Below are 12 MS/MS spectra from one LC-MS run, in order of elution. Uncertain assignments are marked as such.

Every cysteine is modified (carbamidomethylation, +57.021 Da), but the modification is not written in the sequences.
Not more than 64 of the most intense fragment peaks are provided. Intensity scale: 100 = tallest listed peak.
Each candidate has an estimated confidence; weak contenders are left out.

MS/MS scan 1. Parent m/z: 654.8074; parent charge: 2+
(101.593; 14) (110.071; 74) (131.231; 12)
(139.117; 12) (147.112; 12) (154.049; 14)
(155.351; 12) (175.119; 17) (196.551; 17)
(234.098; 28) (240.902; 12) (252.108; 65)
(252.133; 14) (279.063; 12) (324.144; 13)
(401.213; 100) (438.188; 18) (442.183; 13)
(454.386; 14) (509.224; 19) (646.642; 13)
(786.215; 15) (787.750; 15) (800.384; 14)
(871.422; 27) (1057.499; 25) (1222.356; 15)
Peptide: GGHWANAVDPER - probable
PTMs: none | Explained intensity: 65% | Measured neutral mass: 1307.600 Da | Order not shown by the fragments: G1-H3, N6-D9, P10-E11
Fragment matches:
ion	m/z
y3	401.213
imm(H)	110.071
b3	252.108
b3-H2O	234.098
y8	871.422
y9	1057.499
b5	509.224
b4	438.188
y1	175.119
y7	800.384
HW internal	324.144

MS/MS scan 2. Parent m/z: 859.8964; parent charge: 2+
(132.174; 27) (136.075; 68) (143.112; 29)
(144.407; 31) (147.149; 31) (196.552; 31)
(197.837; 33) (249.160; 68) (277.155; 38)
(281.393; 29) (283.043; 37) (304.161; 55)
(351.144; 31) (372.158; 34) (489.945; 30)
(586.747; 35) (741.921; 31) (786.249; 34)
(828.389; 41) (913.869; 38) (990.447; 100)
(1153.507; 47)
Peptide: YLTTSYGTGQDIDER - probable
PTMs: none | Explained intensity: 42% | Measured neutral mass: 1717.778 Da | Order not shown by the fragments: Y1-L2, T3-S5, G7-D13, E14-R15
Fragment matches:
ion	m/z
y9	990.447
a2	249.160
imm(Y)	136.075
y2	304.161
y10	1153.507
b2	277.155

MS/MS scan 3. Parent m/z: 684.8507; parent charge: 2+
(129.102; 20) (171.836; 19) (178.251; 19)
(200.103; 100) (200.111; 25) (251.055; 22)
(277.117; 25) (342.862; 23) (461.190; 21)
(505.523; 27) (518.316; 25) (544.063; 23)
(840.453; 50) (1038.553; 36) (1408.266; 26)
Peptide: AQMPTPETALPGR - probable
PTMs: none | Explained intensity: 40% | Measured neutral mass: 1367.687 Da | Order not shown by the fragments: A1-Q2, P4-T5, P6-R13
Fragment matches:
ion	m/z
b2	200.103
y8	840.453
y10	1038.553

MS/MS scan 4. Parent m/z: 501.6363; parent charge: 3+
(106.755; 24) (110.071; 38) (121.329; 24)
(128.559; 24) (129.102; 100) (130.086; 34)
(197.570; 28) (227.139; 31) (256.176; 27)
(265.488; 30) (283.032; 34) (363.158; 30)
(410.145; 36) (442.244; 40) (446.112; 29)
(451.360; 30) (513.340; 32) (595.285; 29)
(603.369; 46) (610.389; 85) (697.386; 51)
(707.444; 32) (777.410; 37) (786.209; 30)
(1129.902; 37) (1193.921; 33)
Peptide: VGLKPSDVPPPLGVK - probable
PTMs: none | Explained intensity: 34% | Measured neutral mass: 1501.887 Da | Order not shown by the fragments: V1-D7, P11-K15
Fragment matches:
ion	m/z
a2	129.102
y6	610.389
b7	697.386
y1-NH3	130.086
y5	513.340
y7	707.444

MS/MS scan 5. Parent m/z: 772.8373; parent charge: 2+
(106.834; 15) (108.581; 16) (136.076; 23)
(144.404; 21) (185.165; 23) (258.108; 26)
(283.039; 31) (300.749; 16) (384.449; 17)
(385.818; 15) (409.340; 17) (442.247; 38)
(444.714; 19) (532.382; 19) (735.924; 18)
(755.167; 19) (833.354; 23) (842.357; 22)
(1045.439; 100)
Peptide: EAGLEPDTFYCSR - probable
PTMs: only the fixed ones | Explained intensity: 36% | Measured neutral mass: 1543.660 Da | Order not shown by the fragments: E1-G3, L4-E5, P6-D7, T8-R13
Fragment matches:
ion	m/z
y8	1045.439
b3	258.108
imm(Y)	136.076
y6	833.354

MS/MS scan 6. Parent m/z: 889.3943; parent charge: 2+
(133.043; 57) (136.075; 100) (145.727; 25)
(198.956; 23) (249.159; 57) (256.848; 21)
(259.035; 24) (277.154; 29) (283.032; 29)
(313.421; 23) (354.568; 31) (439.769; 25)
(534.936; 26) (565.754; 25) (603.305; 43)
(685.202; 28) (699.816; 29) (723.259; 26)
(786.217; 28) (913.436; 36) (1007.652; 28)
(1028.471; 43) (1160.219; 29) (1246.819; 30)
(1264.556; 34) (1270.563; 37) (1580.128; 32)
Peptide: YLCAGNADFYNNLDK - probable
PTMs: only the fixed ones | Explained intensity: 44% | Measured neutral mass: 1776.774 Da | Order not shown by the fragments: Y1-L2, C3-A4, G5-A7, F9-Y10, N11-K15
Fragment matches:
ion	m/z
imm(Y)	136.075
a2	249.159
imm(C(cam))	133.043
y8	1028.471
y5	603.305
y11	1270.563
y7	913.436
b2	277.154

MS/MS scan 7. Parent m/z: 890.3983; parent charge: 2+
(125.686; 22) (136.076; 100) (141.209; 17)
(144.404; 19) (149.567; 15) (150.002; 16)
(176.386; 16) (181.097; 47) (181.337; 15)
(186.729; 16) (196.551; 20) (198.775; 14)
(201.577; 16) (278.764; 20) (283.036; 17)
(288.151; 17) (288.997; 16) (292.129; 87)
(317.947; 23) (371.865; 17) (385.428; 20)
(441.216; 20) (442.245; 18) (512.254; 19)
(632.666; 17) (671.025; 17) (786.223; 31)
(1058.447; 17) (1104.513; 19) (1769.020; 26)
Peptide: YQLESQENFEAFM[Oxidation]K - possible
Measured neutral mass: 1778.782 Da
Fragment matches:
ion	m/z
imm(Y)	136.076
b2	292.129
y3	441.216
y4	512.254

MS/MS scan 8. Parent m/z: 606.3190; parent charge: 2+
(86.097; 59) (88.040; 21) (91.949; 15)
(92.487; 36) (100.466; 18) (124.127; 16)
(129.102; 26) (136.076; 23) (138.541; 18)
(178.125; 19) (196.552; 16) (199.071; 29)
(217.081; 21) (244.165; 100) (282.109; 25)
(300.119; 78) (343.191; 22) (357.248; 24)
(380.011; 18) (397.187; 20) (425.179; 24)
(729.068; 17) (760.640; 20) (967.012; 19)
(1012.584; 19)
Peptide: DTTLGGYFIPK - probable
PTMs: none | Explained intensity: 58% | Measured neutral mass: 1210.623 Da | Order not shown by the fragments: D1-T2, T3-F8, P10-K11
Fragment matches:
ion	m/z
y2	244.165
b3-H2O	300.119
imm(L/I)	86.097
b2-H2O	199.071
y1-H2O	129.102
GGYF internal	425.179
y3	357.248
imm(Y)	136.076
a1	88.040
b2	217.081

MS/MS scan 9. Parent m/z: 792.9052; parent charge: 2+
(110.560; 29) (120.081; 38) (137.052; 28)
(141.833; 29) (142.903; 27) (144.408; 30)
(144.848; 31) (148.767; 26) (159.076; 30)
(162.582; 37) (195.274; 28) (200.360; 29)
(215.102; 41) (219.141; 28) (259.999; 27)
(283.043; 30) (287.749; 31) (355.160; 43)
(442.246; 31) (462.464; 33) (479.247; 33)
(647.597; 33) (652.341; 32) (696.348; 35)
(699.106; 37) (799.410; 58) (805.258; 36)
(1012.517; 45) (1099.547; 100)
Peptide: VDASISNVFATAAYR - probable
PTMs: none | Explained intensity: 35% | Measured neutral mass: 1583.796 Da | Order not shown by the fragments: V1-D2, A3-I5, N7-V8, A10-R15
Fragment matches:
ion	m/z
y10	1099.547
y7	799.410
y9	1012.517
b4-H2O	355.160
b2	215.102
imm(F)	120.081
y6	652.341

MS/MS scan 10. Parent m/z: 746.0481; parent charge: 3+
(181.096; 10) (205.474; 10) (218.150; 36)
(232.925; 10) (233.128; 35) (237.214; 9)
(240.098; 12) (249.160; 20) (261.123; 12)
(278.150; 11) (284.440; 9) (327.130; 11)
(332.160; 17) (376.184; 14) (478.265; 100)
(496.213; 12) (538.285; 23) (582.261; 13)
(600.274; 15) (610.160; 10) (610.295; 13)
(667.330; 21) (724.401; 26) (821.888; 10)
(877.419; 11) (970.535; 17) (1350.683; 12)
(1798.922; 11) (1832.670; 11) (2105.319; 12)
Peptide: QQQQSPPTLEEFVFVPYAK - probable
PTMs: none | Explained intensity: 68% | Measured neutral mass: 2235.122 Da | Order not shown by the fragments: Q1-S5, P6-E11, F12-V13, F14-V15, P16-Y17, A18-K19
Fragment matches:
ion	m/z
y4	478.265
y2	218.150
PY-CO internal	233.128
y6	724.401
PPTLE internal	538.285
PPTLEE internal	667.330
PYA internal	332.160
y8	970.535
b5	600.274
EFV internal	376.184
b5-H2O	582.261
b2-NH3	240.098
PY internal	261.123
b4-NH3	496.213
b8-H2O	877.419

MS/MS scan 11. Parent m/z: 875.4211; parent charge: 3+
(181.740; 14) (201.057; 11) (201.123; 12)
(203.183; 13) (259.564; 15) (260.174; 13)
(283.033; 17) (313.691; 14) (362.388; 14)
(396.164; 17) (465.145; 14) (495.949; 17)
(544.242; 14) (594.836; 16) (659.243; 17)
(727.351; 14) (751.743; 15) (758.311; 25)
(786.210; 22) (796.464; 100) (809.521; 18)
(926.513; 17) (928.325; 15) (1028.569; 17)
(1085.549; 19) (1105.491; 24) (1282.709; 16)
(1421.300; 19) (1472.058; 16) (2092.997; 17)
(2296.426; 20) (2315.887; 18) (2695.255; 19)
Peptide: HGGEDYVFSLLTGYCEPPAGVTVR - possible
Measured neutral mass: 2623.241 Da
Fragment matches:
ion	m/z
y8	796.464
b7	758.311
b10	1105.491
y10	1085.549
b6	659.243
b10-H2O^2	544.242

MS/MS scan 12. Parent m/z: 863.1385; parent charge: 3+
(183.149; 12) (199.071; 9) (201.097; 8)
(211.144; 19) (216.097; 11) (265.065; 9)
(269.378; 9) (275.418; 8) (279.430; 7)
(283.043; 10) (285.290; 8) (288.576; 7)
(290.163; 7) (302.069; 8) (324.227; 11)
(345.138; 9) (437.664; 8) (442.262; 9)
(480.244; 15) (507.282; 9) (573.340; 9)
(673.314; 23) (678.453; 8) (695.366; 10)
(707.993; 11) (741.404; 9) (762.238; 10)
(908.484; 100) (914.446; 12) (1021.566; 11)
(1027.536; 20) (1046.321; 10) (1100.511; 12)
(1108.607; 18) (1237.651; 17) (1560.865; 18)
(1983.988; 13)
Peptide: NTESQIIQLPLIESLPAFLEGFK - probable
PTMs: none | Explained intensity: 62% | Measured neutral mass: 2586.394 Da | Order not shown by the fragments: N1-T2, S4-I6, I7-Q8, P10-I12, P16-L19, E20-K23
Fragment matches:
ion	m/z
y8	908.484
b6	673.314
b9	1027.536
LP internal	211.144
y10	1108.607
y14	1560.865
y11	1237.651
y4	480.244
LP-CO internal	183.149
b8	914.446
b2	216.097
y9	1021.566
LPL internal	324.227
b2-NH3	199.071
SQII internal	442.262
b3	345.138

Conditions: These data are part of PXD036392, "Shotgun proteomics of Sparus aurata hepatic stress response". organism=Sparus aurata. Experimental condition: material: liver; trial: hypoxia; time: 48 h. enzyme=trypsin. Instrument: Q Exactive.